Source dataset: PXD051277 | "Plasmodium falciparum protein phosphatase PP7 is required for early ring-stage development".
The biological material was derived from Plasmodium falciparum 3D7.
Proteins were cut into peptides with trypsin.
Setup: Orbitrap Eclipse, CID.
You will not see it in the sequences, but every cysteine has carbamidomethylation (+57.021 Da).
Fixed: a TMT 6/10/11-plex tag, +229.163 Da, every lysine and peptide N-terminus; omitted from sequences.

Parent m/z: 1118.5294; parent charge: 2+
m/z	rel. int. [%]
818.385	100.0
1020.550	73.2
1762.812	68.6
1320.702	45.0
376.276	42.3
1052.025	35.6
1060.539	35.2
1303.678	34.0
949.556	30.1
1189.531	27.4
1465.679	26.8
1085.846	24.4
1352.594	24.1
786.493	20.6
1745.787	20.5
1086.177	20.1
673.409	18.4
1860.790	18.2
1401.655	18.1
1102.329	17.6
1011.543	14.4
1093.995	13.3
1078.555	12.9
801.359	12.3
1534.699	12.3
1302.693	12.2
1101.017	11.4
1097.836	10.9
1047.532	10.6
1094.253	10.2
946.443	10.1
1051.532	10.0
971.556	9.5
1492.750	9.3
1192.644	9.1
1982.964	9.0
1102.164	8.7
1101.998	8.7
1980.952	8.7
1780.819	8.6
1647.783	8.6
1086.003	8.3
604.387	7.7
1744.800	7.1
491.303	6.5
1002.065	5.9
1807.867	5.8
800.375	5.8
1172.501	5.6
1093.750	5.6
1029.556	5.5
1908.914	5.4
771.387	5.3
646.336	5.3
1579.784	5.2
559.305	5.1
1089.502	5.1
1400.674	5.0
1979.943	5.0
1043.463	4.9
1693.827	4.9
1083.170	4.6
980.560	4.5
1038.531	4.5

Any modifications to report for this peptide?
Yes, phosphorylation on S12.

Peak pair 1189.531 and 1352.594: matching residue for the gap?
Peak-to-peak difference 163.063; matches tyrosine (Y), residue mass 163.063.

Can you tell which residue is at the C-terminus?
K (lysine).

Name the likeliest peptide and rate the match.
1. TNNSGDQNEYIS(ph)LDK (firm)

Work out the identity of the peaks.
376.276 → y1
491.303 → y2
559.305 → b3
604.387 → y3
646.336 → b4
673.409 → y4-H3PO4
771.387 → y4
786.493 → y5-H3PO4
800.375 → b6-H2O
801.359 → b6-NH3
818.385 → b6
946.443 → b7
949.556 → y6-H3PO4
1043.463 → b8-NH3
1047.532 → y6
1172.501 → b9-NH3
1189.531 → b9
1192.644 → y8-H3PO4
1320.702 → y9-H3PO4
1352.594 → b10
1400.674 → y9-H2O
1401.655 → y9-NH3
1465.679 → b11
1492.750 → y11-H3PO4
1534.699 → b12-H3PO4
1579.784 → y12-H3PO4
1647.783 → b13-H3PO4
1693.827 → y13-H3PO4
1762.812 → b14-H3PO4
1807.867 → y14-H3PO4
1860.790 → b14

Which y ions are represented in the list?
y1, y2, y3, y4 and y6.